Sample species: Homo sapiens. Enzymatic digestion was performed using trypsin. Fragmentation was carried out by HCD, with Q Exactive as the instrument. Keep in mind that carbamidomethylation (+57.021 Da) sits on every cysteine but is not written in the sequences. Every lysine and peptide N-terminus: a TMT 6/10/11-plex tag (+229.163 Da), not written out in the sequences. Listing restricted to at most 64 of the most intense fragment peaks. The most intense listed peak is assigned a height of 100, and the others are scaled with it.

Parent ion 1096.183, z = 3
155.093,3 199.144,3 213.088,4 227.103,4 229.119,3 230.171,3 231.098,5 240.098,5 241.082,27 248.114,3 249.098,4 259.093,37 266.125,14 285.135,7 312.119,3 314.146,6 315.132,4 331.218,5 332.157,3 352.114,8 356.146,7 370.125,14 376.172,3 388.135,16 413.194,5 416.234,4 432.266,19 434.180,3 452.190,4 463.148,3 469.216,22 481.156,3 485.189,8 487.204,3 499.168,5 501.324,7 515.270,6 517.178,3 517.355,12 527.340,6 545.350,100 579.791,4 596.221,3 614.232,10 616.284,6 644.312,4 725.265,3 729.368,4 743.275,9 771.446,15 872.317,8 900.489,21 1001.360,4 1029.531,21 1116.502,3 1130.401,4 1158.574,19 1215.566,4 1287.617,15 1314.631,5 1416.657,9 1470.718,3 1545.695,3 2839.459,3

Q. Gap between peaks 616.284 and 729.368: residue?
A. It works out to 113.084, which fits leucine or isoleucine (L/I) (residue mass 113.084).

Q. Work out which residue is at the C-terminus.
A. G, that is, glycine.

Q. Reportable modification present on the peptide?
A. No, none.

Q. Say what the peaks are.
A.
332.157 → y3
469.216 → y4
616.284 → y5
729.368 → y6
1116.502 → y9
1215.566 → y10
1314.631 → y11
1470.718 → y13
331.218 → b1
432.266 → b2
545.350 → b3
771.446 → b5
900.489 → b6
1029.531 → b7
1158.574 → b8
1287.617 → b9
1416.657 → b10
1545.695 → b11
314.146 → y3-H2O
315.132 → y3-NH3
452.190 → y4-NH3
527.340 → b3-H2O
517.355 → a3
199.144 → int VV
227.103 → int PE
229.119 → int VE
231.098 → int EE-CO
241.082 → int EE-H2O
259.093 → int EE
266.125 → int HQ
285.135 → int FH
356.146 → int PEE
370.125 → int EEE-H2O
388.135 → int EEE
413.194 → int FHQ
485.189 → int PEEE
487.204 → int VEEE
517.178 → int EEEE
614.232 → int PEEEE
743.275 → int PEEEEE
230.171 → intact tag

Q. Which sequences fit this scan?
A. {"TTIPEEEEEEEEAAGVVVEEELFHQQG": "99%"}

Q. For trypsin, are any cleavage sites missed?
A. The peptide contains none.

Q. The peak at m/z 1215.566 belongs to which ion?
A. The signal at m/z 1215.566 corresponds to y10, namely the last 10 residues (VEEELFHQQG), charge 1+.

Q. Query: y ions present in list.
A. y3, y4, y5, y6, y9, y10, y11 and y13.

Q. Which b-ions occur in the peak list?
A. b1, b2, b3, b5, b6, b7, b8, b9, b10 and b11.